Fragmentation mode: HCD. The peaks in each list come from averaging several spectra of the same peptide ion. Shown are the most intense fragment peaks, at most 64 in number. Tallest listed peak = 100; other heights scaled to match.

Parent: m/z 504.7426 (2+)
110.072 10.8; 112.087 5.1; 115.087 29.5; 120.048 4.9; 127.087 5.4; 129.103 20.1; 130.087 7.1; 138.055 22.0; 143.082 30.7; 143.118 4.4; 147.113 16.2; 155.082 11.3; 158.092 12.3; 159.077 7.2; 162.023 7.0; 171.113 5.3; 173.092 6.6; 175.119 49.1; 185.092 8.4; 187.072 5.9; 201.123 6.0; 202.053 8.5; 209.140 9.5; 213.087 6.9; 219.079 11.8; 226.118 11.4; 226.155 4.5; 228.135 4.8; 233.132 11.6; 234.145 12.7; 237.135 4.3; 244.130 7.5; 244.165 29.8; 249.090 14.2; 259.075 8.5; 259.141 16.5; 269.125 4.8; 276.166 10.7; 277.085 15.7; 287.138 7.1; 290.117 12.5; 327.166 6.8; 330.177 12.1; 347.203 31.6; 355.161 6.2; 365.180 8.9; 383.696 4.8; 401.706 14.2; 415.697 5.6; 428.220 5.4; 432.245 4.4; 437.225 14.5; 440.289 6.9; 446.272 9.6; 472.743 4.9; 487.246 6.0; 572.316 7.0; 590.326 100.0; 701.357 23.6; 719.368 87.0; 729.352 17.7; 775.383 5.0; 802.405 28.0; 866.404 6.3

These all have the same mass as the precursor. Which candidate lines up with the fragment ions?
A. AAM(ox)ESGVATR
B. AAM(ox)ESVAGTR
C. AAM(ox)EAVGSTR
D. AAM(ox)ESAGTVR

A, sequence AAM(ox)ESGVATR. b and y ions matched to peaks: 9 for A, 7 for B, 7 for C and 7 for D.

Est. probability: 99%
Assignments:
Imm-R-NH3: 112.087
a2: 115.087
b2: 143.082
internal VA-CO: 143.118
internal AT-H2O: 155.082
y1-NH3: 158.092
internal VA: 171.113
internal AT: 173.092
y1: 175.119
internal AM(ox): 219.079
b3-CH4SO: 226.118
internal GVA: 228.135
internal SGV: 244.130
internal M(ox)E-CO: 249.090
internal M(ox)E-H2O: 259.075
y2-NH3: 259.141
y2: 276.166
internal M(ox)E: 277.085
b3: 290.117
y3-NH3: 330.177
y3: 347.203
b4-CH4SO: 355.161
y4: 446.272
parent-CH4SO^2: 472.743
y6-H2O: 572.316
y6: 590.326
y7-H2O: 701.357
y7: 719.368
y8-CH4SO: 802.405
y8: 866.404